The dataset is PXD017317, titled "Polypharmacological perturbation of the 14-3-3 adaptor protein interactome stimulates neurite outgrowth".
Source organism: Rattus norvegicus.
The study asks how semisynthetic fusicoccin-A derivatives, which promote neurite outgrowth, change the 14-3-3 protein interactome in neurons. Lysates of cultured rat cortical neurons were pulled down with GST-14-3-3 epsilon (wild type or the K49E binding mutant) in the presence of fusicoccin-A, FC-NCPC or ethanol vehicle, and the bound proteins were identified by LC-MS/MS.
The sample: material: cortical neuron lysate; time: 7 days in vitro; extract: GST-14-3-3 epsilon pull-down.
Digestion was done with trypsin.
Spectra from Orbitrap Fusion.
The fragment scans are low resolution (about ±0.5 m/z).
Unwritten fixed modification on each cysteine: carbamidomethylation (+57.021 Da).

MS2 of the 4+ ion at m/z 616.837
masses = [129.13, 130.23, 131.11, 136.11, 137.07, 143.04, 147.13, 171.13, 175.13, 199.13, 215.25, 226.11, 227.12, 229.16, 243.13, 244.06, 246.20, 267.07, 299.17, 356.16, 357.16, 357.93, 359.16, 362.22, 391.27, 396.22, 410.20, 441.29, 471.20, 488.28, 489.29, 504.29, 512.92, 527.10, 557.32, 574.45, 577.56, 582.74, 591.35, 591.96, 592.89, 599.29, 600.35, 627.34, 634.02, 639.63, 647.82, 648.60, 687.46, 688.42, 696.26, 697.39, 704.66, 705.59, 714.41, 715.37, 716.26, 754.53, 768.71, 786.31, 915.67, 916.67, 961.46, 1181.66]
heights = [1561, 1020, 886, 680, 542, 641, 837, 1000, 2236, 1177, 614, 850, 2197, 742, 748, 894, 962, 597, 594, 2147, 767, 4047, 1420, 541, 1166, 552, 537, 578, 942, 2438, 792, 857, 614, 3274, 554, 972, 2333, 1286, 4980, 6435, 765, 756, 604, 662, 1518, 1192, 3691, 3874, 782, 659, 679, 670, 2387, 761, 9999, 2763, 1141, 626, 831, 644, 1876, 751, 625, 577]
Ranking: {"KGIQFLVEHELLQNTPEEIAR": "high"}
Molecular formula: C110H178N30O34
Backbone bonds with an ion: 12 of 20
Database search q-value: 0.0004
Precursor neutral mass: 2463.319 Da
Order not shown by the fragments: K1-I3, Q4-F5, V7-H9, N14-T15, P16-E17, E18-I19
Ions assigned:
175.13 y1
229.16 y2-NH3
246.20 y2
299.17 b3
357.93 y6^2+
410.20 b4-NH3
471.20 y4-NH3
488.28 y4
489.29 y4 iso1
527.10 b9^2+
557.32 b5-NH3
574.45 b5
591.35 b10^2+
599.29 y5-H2O
647.82 b11^2+
687.46 b6
704.66 b12^2+
714.41 y6
715.37 y6 iso1
768.71 b13^2+
915.67 b16-H2O^2+ or b8
1181.66 b10